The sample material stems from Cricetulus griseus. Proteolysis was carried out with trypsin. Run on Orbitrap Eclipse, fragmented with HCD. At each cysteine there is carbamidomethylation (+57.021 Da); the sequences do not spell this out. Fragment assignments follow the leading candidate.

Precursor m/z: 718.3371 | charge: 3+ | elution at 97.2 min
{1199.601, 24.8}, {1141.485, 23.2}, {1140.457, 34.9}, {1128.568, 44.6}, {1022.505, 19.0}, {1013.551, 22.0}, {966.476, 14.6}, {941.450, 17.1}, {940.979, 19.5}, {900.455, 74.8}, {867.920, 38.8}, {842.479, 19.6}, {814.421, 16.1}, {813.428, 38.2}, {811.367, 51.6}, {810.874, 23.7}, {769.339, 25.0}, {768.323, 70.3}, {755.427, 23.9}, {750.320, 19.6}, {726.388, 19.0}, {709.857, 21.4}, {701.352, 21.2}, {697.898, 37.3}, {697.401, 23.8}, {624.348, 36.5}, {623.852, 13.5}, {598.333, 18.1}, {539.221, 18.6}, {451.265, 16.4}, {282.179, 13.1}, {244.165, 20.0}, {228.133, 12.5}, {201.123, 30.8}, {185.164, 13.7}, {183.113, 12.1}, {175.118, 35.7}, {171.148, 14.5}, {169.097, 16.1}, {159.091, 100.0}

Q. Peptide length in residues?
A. Its length is 18 residues.

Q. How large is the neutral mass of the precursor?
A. By the relation M = (m/z − 1.00728) × 3, M is 2151.989 Da.

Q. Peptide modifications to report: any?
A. Negative.

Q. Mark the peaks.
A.
175.118  y1
451.265  y3
598.333  y4
726.388  y5
813.428  y6
900.455  y7
1013.551  y8
1128.568  y9
1199.601  y10
539.221  b5
768.323  b7
1140.457  b10
750.320  b7-18
769.339  b14-18(2+)
183.113  LS-18 internal
201.123  LS internal
159.091  imm. W

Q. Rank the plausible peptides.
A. HDQGTTQWADLSSQFYLR (near certain)

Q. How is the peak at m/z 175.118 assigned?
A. Identity of m/z 175.118: y1 - the last residue (R), charge 1+.